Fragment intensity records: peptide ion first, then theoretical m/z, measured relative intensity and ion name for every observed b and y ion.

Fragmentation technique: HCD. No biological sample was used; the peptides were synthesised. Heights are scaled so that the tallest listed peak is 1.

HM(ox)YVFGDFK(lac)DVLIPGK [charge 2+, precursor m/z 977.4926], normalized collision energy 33
147.1128; 0.135 (y1) / 204.1343; 0.211 (y2) /
285.1016; 0.164 (b2) / 301.1870; 1.000 (y3) /
414.2711; 0.082 (y4) / 448.1649; 0.062 (b3) /
527.3552; 0.015 (y5) / 547.2333; 0.148 (b4) /
607.2710; 0.039 (b9^2) / 664.7844; 0.063 (b10^2) /
694.3018; 0.094 (b5) / 714.3187; 0.026 (b11^2) /
751.3232; 0.015 (b6) / 866.3502; 0.108 (b7) /
1013.4186; 0.110 (b8) / 1088.6350; 0.015 (y9) /
1213.5347; 0.047 (b9) / 1260.6835; 0.020 (y11) /
1328.5616; 0.200 (b10) / 1407.7518; 0.018 (y12) /
1427.6300; 0.119 (b11) / 1540.7141; 0.130 (b12) /
1653.7981; 0.069 (b13) / 1669.8835; 0.013 (y14)

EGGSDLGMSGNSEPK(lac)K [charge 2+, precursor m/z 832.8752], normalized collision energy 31
147.1128; 0.234 (y1) / 187.0713; 0.014 (b2) /
244.0928; 0.082 (b3) / 331.1248; 0.054 (b4) /
347.2289; 1.000 (y2) / 444.2816; 0.285 (y3) /
446.1518; 0.045 (b5) / 525.2502; 0.031 (y9^2) /
559.2358; 0.023 (b6) / 616.2573; 0.014 (b7) /
660.3563; 0.088 (y5) / 711.3325; 0.006 (y13^2) /
747.2978; 0.006 (b8) / 774.3992; 0.033 (y6) /
831.4207; 0.071 (y7) / 918.4527; 0.124 (y8) /
1049.4932; 0.097 (y9) / 1106.5146; 0.187 (y10) /
1219.5988; 0.047 (y11) / 1334.6256; 0.014 (y12) /
1535.7006; 0.003 (y15)

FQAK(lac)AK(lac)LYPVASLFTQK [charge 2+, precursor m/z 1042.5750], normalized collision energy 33
147.1128; 0.232 (y1) / 276.1343; 0.664 (b2) /
347.1714; 0.476 (b3) / 376.2191; 0.238 (y3) /
523.2875; 0.248 (y4) / 547.2875; 0.248 (b4) /
618.3246; 0.134 (b5) / 794.4407; 0.220 (y7) /
990.5618; 1.000 (y9) / 1153.6252; 0.512 (y10) /
1266.7092; 0.177 (y11) / 1537.8624; 0.161 (y13)

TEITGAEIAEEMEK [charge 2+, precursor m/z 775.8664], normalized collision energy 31
147.1128; 0.277 (y1) / 231.0975; 1.000 (b2) /
276.1554; 0.091 (y2) / 344.1816; 0.176 (b3) /
407.1959; 0.095 (y3) / 425.2048; 0.015 (y7^2) /
445.2293; 0.090 (b4) / 502.2508; 0.017 (b5) /
536.2385; 0.060 (y4) / 553.7554; 0.015 (y10^2) /
573.2878; 0.087 (b6) / 604.2792; 0.030 (y11^2) /
665.2811; 0.115 (y5) / 725.3425; 0.009 (y13^2) /
736.3182; 0.147 (y6) / 849.4022; 0.153 (y7) /
886.4517; 0.011 (b9) / 978.4448; 0.071 (y8) /
1049.4819; 0.034 (y9) / 1106.5034; 0.343 (y10) /
1207.5511; 0.357 (y11) / 1320.6351; 0.109 (y12)

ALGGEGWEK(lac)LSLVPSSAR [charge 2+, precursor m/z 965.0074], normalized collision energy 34
175.1190; 0.131 (y1) / 185.1284; 0.030 (b2) /
242.1499; 0.036 (b3) / 246.1561; 0.021 (y2) /
299.1714; 0.017 (b4) / 333.1881; 0.025 (y3) /
420.2201; 0.032 (y4) / 428.2140; 0.020 (b5) /
517.2729; 1.000 (y5) / 616.3413; 0.195 (y6) /
671.3148; 0.040 (b7) / 729.4254; 0.116 (y7) /
800.3574; 0.043 (b8) / 816.4574; 0.371 (y8) /
929.5414; 0.292 (y9) / 1000.4734; 0.025 (b9) /
1113.5575; 0.024 (b10) / 1129.6576; 0.240 (y10) /
1258.7002; 0.232 (y11) / 1444.7794; 0.061 (y12) /
1501.8009; 0.132 (y13) / 1630.8435; 0.015 (y14)

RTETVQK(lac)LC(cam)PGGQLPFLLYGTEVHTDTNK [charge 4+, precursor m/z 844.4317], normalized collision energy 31
131.0815; 0.008 (y2^2) / 147.1128; 0.129 (y1) /
239.1172; 0.016 (y6^3) / 239.1188; 0.016 (y4^2) /
261.1557; 0.063 (y2) / 358.1721; 0.075 (y6^2) /
362.2034; 0.052 (y3) / 387.1987; 0.060 (b3) /
407.7063; 0.028 (y7^2) / 429.2238; 0.026 (b10^3) /
458.2484; 1.000 (b7^2) / 472.2276; 0.019 (y8^2) /
477.2303; 0.096 (y4) / 488.2463; 0.021 (b4) /
514.7904; 0.250 (b8^2) / 578.2780; 0.144 (y5) /
578.9614; 0.048 (y15^3) / 587.3148; 0.238 (b5) /
594.8057; 0.045 (b9^2) / 632.7938; 0.007 (y11^2) /
689.3359; 0.049 (y12^2) / 697.3566; 0.093 (y19^3) /
715.3734; 0.687 (b6) / 729.7075; 0.248 (y20^3) /
745.8779; 0.078 (y13^2) / 811.4263; 0.014 (b21^3) /
814.4053; 0.070 (y7) / 820.9249; 0.014 (b14^2) /
867.9385; 0.228 (y15^2) / 887.4511; 0.418 (y23^3) /
915.4894; 0.540 (b7) / 924.4805; 0.077 (y16^2) /
1017.0206; 0.142 (y18^2) / 1028.5735; 0.554 (b8) /
1044.4956; 0.057 (y9) / 1045.5312; 0.095 (y19^2) /
1073.5394; 0.258 (y28^3) / 1094.0576; 0.407 (y20^2) /
1101.5171; 0.196 (y10) / 1188.6041; 0.011 (b9) /
1264.5804; 0.167 (y11) / 1377.6644; 0.238 (y12) /
1490.7485; 0.052 (y13) / 1734.8698; 0.340 (y15)